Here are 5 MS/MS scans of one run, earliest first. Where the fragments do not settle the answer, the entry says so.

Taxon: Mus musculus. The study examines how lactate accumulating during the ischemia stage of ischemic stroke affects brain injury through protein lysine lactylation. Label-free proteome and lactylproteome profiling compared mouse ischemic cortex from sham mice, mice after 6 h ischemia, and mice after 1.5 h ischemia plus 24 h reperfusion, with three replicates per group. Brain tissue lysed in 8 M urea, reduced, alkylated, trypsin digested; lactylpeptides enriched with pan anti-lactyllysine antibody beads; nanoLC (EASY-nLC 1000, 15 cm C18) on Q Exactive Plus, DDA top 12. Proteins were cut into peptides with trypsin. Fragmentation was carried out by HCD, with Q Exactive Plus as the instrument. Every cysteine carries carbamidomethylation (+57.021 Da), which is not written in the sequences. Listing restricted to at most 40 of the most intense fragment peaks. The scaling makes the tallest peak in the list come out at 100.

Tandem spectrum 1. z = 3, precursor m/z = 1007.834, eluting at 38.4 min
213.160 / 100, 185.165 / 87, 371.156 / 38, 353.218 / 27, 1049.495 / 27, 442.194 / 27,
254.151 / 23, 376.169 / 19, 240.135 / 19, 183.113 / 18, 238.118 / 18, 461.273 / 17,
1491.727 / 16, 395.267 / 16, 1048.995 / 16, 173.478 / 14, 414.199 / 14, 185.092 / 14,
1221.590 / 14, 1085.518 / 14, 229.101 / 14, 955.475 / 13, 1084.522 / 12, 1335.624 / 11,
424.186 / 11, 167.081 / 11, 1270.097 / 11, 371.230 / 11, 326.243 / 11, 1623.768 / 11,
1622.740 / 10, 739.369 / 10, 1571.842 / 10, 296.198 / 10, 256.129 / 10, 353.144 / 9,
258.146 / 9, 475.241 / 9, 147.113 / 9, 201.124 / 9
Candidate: VIISAPSADAPMFVMGVNH[Oxidation]EK[Lactyl]YDNSLK (30%) or VIISAPSADAPMFVM[Oxidation]GVNHEK[Lactyl]YDNSLK (5%)
Explained peaks (best match):
- 147.113: y1
- 167.081: int PS-H2O
- 183.113: int IS-H2O
- 185.092: int PS
- 185.165: a2
- 201.124: int IS
- 213.160: b2
- 229.101: int PM
- 238.118: int SAP-H2O
- 256.129: int SAP
- 326.243: b3
- 371.156: int PSAD
- 376.169: int PMF
- 395.267: b4-H2O
- 442.194: int PSADA
- 461.273: y4
- 475.241: int PMFV
- 739.369: y6
- 1048.995: y17++
- 1049.495: y17++ isotope
- 1084.522: y18++
- 1221.590: y9
- 1335.624: y10
- 1491.727: y12
- 1622.740: y13

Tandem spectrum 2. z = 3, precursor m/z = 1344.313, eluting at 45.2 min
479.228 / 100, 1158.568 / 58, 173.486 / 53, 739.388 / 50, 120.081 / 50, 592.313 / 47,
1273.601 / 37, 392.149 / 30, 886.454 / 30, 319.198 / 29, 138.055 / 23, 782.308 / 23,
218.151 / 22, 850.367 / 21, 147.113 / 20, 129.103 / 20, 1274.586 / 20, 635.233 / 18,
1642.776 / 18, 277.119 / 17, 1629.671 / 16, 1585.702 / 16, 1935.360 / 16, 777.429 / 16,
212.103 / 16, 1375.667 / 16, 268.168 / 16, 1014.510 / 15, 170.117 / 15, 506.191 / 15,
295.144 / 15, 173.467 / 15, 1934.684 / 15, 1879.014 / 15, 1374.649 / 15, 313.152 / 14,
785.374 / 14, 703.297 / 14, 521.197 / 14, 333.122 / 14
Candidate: FEDENFILK[hydroxyisobutyryl]HTGPGILSM[Oxidation]ANAGPNTN[Deamidated]GSQFFICTAK selected as M+1 (40%)
Explained peaks:
- 120.081: imm F
- 129.103: y1-H2O
- 147.113: y1
- 212.103: int PN
- 218.151: y2
- 268.168: int PGI
- 277.119: b2
- 295.144: int FF
- 313.152: int PNT
- 319.198: y3
- 333.122: int M[Oxidation]AN
- 392.149: b3
- 479.228: y4
- 506.191: int DENF
- 521.197: b4
- 592.313: y5
- 635.233: b5
- 739.388: y6
- 782.308: b6
- 886.454: y7
- 1014.510: y8
- 1158.568: y10
- 1273.601: y11
- 1374.649: y12
- 1585.702: y14
- 1642.776: y15

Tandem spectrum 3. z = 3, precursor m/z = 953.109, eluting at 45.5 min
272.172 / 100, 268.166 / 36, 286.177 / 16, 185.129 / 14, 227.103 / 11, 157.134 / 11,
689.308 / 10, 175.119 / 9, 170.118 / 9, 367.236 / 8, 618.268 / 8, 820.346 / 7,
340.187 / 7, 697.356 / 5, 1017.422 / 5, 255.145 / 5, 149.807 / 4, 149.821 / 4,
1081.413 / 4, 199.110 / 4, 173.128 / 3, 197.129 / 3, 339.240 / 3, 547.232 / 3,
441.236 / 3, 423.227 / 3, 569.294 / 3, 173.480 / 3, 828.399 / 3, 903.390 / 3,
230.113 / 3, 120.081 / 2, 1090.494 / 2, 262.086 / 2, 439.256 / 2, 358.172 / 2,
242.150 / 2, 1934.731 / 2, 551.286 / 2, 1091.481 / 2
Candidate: ALTVPELTQQMFDSK[hydroxyisobutyryl]NM[Oxidation]MAACDPR selected as M+1 (35%)
Explained peaks:
- 120.081: imm F
- 157.134: a2
- 175.119: y1
- 185.129: b2
- 197.129: int VP
- 199.110: int PE-CO
- 227.103: int PE
- 230.113: int TQ
- 255.145: y2-NH3
- 262.086: int NM[Oxidation]
- 268.166: b3-H2O
- 272.172: y2
- 286.177: b3
- 340.187: int PEL
- 358.172: int TQQ
- 367.236: b4-H2O
- 439.256: int VPEL
- 441.236: int PELT
- 547.232: y4
- 569.294: int PELTQ
- 618.268: y5
- 689.308: y6
- 697.356: int PELTQQ
- 820.346: y7
- 1017.422: y9-CH4SO

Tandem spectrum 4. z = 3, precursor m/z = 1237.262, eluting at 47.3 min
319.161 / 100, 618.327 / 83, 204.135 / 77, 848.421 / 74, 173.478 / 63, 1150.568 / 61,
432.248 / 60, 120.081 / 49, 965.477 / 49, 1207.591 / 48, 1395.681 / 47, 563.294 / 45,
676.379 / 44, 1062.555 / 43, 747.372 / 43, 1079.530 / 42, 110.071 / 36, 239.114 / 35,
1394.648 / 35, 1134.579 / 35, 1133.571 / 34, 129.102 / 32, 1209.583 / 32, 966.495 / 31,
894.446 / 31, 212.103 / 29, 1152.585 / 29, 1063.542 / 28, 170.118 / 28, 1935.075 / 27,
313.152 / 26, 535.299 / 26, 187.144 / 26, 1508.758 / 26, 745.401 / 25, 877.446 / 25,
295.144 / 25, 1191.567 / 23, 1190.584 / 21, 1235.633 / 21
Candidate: HTGPGILSMANAGP[Oxidation]NTNGSQFFICTAK[Lactyl]TEWLDGK selected as M+1 (40%)
Explained peaks:
- 110.071: imm H
- 120.081: imm F
- 129.102: y1-H2O
- 204.135: y2
- 212.103: int GPG
- 239.114: b2
- 295.144: int FF
- 313.152: int TGPG
- 319.161: y3
- 432.248: y4
- 535.299: a6
- 563.294: b6
- 618.327: y5
- 676.379: b7
- 745.401: b8-H2O
- 747.372: y6
- 848.421: y7
- 894.446: b9
- 965.477: b10
- 1079.530: b11
- 1150.568: b12
- 1207.591: b13

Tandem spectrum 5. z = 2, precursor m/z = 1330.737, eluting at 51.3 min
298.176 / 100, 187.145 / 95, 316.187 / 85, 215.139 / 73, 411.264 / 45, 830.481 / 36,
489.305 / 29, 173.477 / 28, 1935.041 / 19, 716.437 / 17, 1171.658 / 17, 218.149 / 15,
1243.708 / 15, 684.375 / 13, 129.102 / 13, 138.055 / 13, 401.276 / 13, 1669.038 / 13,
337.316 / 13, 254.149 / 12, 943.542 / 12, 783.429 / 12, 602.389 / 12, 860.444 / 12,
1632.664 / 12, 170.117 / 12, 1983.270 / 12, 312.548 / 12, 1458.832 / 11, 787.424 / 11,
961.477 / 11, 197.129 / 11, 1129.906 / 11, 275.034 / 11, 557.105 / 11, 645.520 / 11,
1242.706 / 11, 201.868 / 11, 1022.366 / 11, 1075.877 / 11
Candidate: TLTIVDTGIGMTK[hydroxyisobutyryl]ADLINNLGTIAK selected as M+1 (20%) or TLTLVDTGIGMTK[hydroxyisobutyryl]ADLINNLGTIAK selected as M+1 (20%)
Explained peaks (best match):
- 129.102: y1-H2O
- 187.145: a2
- 197.129: b2-H2O
- 215.139: b2
- 218.149: y2
- 298.176: b3-H2O
- 316.187: b3
- 411.264: b4-H2O
- 489.305: y5
- 602.389: y6
- 716.437: y7
- 783.429: b8-H2O
- 830.481: y8
- 943.542: y9
- 1171.658: y11
- 1242.706: y12
- 1243.708: y12 isotope